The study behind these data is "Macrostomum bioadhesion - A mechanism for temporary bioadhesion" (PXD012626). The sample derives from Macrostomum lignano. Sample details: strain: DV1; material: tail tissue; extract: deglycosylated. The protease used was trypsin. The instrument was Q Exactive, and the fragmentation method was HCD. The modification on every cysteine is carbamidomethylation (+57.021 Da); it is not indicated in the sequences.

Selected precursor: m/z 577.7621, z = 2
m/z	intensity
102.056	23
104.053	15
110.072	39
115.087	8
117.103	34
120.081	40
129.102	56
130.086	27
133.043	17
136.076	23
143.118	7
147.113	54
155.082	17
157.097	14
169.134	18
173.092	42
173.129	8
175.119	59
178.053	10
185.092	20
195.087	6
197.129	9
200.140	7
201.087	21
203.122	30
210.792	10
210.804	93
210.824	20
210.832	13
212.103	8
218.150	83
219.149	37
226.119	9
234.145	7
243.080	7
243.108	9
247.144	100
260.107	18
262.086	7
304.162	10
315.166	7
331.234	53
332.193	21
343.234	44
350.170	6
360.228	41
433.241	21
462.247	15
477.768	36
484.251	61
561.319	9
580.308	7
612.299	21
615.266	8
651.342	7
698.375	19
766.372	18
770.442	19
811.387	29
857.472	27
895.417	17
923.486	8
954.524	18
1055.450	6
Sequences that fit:
  VCEDAFTNAK: near certain, 99%
Modified residues: only the fixed ones | Monoisotopic mass: 1153.5074 Da | Precursor mass error: +2.0 ppm | Explained intensity: 28% | Backbone bonds with an ion: 9 of 9 | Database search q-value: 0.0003 | Observed mass: 1153.510 Da
Peak assignments:
- immonium E, 102.056
- immonium F, 120.081
- y1-H2O, 129.102
- y1-NH3, 130.086
- immonium C(cam), 133.043
- y1, 147.113
- y2-H2O, 200.140
- y2, 218.150
- b2, 260.107
- y3-NH3, 315.166
- y3, 332.193
- y4, 433.241
- y5, 580.308
- y6, 651.342
- y7, 766.372
- y8, 895.417
- y9, 1055.450